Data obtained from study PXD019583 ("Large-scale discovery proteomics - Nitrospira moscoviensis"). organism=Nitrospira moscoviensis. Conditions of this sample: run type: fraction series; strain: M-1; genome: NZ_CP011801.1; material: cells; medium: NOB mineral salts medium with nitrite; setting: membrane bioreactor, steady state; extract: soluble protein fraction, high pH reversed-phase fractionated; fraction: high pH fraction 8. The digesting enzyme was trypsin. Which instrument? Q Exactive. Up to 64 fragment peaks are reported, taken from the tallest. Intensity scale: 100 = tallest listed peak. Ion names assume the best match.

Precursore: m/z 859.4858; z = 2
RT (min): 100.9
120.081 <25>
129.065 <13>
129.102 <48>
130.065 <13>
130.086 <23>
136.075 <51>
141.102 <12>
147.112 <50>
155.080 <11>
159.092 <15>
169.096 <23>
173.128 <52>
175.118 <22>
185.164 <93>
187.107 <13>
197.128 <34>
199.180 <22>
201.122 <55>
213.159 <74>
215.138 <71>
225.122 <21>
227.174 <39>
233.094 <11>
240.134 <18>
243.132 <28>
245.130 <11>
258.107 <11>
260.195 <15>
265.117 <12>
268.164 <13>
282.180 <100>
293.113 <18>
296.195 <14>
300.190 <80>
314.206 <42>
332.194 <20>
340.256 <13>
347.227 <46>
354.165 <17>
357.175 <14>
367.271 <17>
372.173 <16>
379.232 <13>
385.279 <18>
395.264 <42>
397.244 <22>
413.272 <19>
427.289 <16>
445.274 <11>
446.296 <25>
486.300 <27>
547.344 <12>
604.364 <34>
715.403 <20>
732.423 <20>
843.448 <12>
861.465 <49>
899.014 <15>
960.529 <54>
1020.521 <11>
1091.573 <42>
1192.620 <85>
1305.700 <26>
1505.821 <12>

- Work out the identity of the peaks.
  147.112  y1 +K
260.195  y2 +L
347.227  y3 +S
446.296  y4 +V
547.344  y5 +T
604.364  y6 +G
732.423  y7 +Q
861.465  y8 +E
960.529  y9 +V
1091.573  y10 +M
1192.620  y11 +T
1305.700  y12 +L
1505.821  y14 +SL
213.159  b2 +LV
300.190  b3 +S
413.272  b4 +L
129.102  y1-H2O
130.086  y1-NH3
843.448  y8-H2O
282.180  b3-H2O
395.264  b4-H2O
185.164  a2
385.279  a4
169.096  VS-H2O internal
173.128  SL-CO internal
187.107  VS internal
197.128  LT-H2O internal
199.180  LL-CO internal
201.122  SL internal
215.138  LT internal
227.174  LL internal
233.094  TM internal
258.107  EQ internal
296.195  SLL-H2O internal
314.206  SLL internal
357.175  VEQ internal

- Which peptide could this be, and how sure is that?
  LVSLLTMVEQGTVSLK
Reliability: almost certain, 99%

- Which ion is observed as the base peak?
  What appears at m/z 282.180 is b3-H2O, namely the first 3 residues (LVS), charge 1+ after loss of water.

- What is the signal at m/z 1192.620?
  Peak m/z 1192.620 -> y11: the last 11 residues (TMVEQGTVSLK), charge 1+.